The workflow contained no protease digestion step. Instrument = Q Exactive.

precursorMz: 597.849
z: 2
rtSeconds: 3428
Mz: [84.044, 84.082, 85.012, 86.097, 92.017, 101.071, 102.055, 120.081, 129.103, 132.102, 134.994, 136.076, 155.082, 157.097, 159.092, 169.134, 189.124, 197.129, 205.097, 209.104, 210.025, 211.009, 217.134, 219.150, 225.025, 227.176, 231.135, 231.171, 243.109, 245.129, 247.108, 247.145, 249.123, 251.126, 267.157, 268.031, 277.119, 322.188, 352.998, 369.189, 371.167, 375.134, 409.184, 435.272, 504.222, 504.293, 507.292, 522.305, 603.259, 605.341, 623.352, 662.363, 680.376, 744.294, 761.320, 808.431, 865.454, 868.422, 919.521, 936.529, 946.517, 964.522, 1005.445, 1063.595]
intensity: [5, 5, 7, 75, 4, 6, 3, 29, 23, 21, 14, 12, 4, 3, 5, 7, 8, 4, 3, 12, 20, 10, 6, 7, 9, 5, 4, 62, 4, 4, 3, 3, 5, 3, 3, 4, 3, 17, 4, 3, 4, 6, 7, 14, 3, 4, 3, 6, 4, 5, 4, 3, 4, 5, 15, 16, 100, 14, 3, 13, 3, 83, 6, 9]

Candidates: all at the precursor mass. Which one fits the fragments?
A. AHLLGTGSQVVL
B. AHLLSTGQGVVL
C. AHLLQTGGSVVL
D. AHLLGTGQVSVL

B
b and y ions matched to peaks: 8 for A, 12 for B, 8 for C and 7 for D.

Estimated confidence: near certain
Explained peaks: [(132.102, "y(1)"), (231.171, "y(2)"), (209.104, "b(2)"), (322.188, "b(3)"), (435.272, "b(4)"), (522.305, "b(5)"), (623.352, "b(6)"), (680.376, "b(7)"), (808.431, "b(8)"), (865.454, "b(9)"), (964.522, "b(10)"), (1063.595, "b(11)"), (504.293, "b(5)-H2O"), (605.341, "b(6)-H2O"), (662.363, "b(7)-H2O"), (946.517, "b(10)-H2O"), (936.529, "a(10)"), (129.103, "int(GV-CO)"), (157.097, "int(GV)"), (227.176, "int(LL)"), (243.109, "int(GQG)"), (84.044, "Imm-Q-NH3"), (86.097, "Imm-L/I"), (101.071, "Imm-Q")]